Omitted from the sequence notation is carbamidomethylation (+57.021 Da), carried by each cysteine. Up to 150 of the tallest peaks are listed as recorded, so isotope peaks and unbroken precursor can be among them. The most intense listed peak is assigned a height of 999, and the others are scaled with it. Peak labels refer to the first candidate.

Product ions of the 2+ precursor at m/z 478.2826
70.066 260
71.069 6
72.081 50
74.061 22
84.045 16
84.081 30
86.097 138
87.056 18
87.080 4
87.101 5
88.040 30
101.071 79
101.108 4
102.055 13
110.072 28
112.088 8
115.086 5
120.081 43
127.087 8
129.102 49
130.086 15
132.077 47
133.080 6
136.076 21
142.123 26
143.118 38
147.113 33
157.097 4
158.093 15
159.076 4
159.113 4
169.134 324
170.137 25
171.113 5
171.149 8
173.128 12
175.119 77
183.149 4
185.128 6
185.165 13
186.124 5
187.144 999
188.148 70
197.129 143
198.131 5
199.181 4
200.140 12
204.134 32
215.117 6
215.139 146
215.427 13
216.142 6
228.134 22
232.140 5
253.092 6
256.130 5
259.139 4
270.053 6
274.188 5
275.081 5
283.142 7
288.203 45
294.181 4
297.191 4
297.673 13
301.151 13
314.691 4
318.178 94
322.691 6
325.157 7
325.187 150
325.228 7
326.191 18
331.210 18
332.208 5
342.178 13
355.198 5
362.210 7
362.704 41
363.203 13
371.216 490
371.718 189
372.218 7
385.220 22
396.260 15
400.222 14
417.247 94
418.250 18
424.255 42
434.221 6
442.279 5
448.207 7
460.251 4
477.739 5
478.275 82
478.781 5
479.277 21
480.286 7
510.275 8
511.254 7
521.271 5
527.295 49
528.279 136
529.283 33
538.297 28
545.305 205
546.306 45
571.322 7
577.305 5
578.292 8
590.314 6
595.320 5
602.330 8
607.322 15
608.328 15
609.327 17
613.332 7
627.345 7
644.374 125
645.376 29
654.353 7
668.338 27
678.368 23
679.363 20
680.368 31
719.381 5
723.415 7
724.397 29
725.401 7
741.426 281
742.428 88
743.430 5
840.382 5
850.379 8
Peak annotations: 70.066 (immonium P) | 71.069 (immonium P+i) | 72.081 (immonium V) | 74.061 (a1) | 84.045 (immonium Q-NH3) | 84.081 (immonium K-NH3) | 86.097 (immonium L/I) | 87.056 (immonium N) | 87.101 (immonium L/I+i) | 101.071 (immonium Q) | 101.108 (immonium K) | 129.102 (y1-H2O) | 130.086 (y1-NH3) | 147.113 (y1) | 186.124 (y2-H2O) | 187.144 (a2) | 188.148 (a2+i) | 197.129 (b2-H2O) | 198.131 (b2-H2O+i) | 200.140 (int. VQ-CO) | 204.134 (y2) | 215.139 (b2) | 216.142 (b2+i) | 228.134 (int. VQ) | 294.181 (b3-H2O) | 301.151 (y3-NH3) | 318.178 (y3) | 322.691 (y6²⁺) | 325.187 (int. PVQ) | 326.191 (int. PVQ+i) | 342.178 (int. QVN) | 362.704 (y7-NH3²⁺) | 363.203 (y7-NH3²⁺+i) | 371.216 (y7²⁺) | 371.718 (y7²⁺+i) | 372.218 (y7²⁺+2i) | 400.222 (y4-NH3) | 417.247 (y4) | 418.250 (y4+i) | 424.255 (int. PVQV) | 528.279 (y5-NH3) | 529.283 (y5-NH3+i) | 538.297 (int. PVQVN) | 545.305 (y5) | 546.306 (y5+i) | 595.320 (int. PVQVNG) | 627.345 (y6-NH3) | 644.374 (y6) | 645.376 (y6+i) | 724.397 (y7-NH3) | 725.401 (y7-NH3+i) | 741.426 (y7) | 742.428 (y7+i) | 743.430 (y7+2i)
Candidate: TIPVQVNGK [0.99]
Calculated mass: 954.5498 Da; Precursor error: +0.9 ppm; Explained intensity: 75%; Backbone bonds with an ion: 7 of 8; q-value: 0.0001; Protein: Leucine--tRNA ligase (leuS, Q0RCJ1); Protein positions: 1010-1018; Species: Frankia alni; Measured neutral mass: 954.551 Da; Residues the ladder does not order: T1-I2

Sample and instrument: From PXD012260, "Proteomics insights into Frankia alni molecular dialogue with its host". In terms of species, the sample is from Frankia alni ACN14a. Recorded for this sample: strain: ACN14a. Proteins were digested with trypsin. Acquisition was done on Q Exactive.